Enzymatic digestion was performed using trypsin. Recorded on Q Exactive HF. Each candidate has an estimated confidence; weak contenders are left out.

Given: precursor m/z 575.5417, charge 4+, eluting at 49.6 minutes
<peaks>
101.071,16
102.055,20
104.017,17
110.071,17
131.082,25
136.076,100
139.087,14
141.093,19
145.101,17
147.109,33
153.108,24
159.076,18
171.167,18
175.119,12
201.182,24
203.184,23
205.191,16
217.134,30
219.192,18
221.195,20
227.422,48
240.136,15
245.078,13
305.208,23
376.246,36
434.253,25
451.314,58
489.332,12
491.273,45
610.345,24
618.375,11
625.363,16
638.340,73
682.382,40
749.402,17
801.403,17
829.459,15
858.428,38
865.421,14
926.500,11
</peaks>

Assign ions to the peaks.
136.076 (Y immonium); 638.340 (b3); 451.314 (y1); 491.273 (b2); 682.382 (y3); 858.428 (b5); 434.253 (b1); 131.082 (internal SA-28); 610.345 (a3); 305.208 (whole tag); 102.055 (E immonium); 159.076 (internal SA); 801.403 (b4); 625.363 (y2); 829.459 (y4); 245.078 (internal ED); 926.500 (y5)

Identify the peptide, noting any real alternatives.
[iTRAQ8plex]-EGFYGLSAEDPFGC[Propionamide]K[iTRAQ8plex], 0.90

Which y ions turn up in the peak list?
y1, y2, y3, y4 and y5.

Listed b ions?
b1, b2, b3, b4 and b5.

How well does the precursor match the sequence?
With a calculated m/z of 575.5436, the error comes to -3.3 ppm.

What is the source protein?
Laminin subunit beta-1 (LAMB1, A0A452G4X2), residues 498 to 512 (other genes whose proteins hold it: 3).